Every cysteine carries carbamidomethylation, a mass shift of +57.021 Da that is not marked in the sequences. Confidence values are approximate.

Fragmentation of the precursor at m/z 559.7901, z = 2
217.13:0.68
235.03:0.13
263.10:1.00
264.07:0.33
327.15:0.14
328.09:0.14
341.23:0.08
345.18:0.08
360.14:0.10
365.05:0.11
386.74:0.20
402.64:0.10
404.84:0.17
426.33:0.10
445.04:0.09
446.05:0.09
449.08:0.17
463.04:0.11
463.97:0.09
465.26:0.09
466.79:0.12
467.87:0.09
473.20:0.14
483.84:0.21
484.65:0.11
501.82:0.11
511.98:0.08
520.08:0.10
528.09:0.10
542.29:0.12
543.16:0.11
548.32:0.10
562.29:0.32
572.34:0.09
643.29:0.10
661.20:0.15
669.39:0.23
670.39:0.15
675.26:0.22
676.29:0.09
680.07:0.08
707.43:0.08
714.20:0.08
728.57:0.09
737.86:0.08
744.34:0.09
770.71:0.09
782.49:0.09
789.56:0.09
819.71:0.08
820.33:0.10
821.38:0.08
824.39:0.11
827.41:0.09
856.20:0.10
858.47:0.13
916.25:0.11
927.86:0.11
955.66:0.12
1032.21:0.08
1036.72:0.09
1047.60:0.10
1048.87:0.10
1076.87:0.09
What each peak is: 217.13: y2, 345.18: y3, 670.39: y6, 263.10: b2, 449.08: b4, 562.29: b5, 675.26: b6, 327.15: y3-H2O, 235.03: a2, 676.29: b6+i
What it could be:
* DFADILVQPT, firm
Matched intensity: 33%; Cleavages seen: 6 of 9; Source protein: Midasin (MDN1, Q9NU22); Residues: 3584-3593; Species: Homo sapiens; Cleavage: one end was not made by the enzyme; Stretches of unproven order: D1-F2, A3-D4, P9-T10

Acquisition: The sample under study is from Homo sapiens. Digestion was done with trypsin. Fragment spectra were generated by CID and measured on Orbitrap Fusion. Fragments were measured at unit resolution, so match them within 0.5 m/z.